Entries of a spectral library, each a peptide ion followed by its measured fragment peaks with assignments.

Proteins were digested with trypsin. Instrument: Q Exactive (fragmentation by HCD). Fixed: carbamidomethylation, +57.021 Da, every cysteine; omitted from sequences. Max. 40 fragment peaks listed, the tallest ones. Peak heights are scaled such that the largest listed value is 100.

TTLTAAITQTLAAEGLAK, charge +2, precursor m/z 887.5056
1102.61 100.0 (y11), 1215.70 53.0 (y12), 1286.73 50.1 (y13), 298.18 45.5 (b3-H2O), 541.30 35.8 (b6-H2O)
873.50 30.2 (y9), 388.26 30.1 (y4), 659.37 29.7 (y7), 185.09 29.2 (b2-H2O), 523.29 29.1
588.34 27.4 (y6), 203.10 25.3 (b2), 1357.77 24.7 (y14), 559.31 23.5 (b6), 1001.56 23.2 (y10)
215.14 22.1 (int. TL), 452.25 21.4, 517.30 20.3 (y5), 399.22 19.3 (b4-H2O), 470.26 18.9 (b5-H2O)
357.21 18.3 (int. LTAA), 1458.82 17.7 (y15), 772.46 17.1 (y8), 218.15 16.5 (y2), 440.25 15.5
244.13 15.3 (int. TAA), 339.17 14.2, 268.17 13.8 (int. LTA-H2O), 240.10 13.6, 197.13 13.4 (int. TL-H2O)
417.23 12.9 (b4), 242.15 12.6 (int. GLA), 369.21 12.5, 316.19 11.7 (b3), 243.13 11.5
187.14 11.4 (int. TL-CO), 286.18 11.2 (int. LTA), 327.17 10.9, 274.10 10.9, 175.11 10.9 (a2)
Match confidence: 99%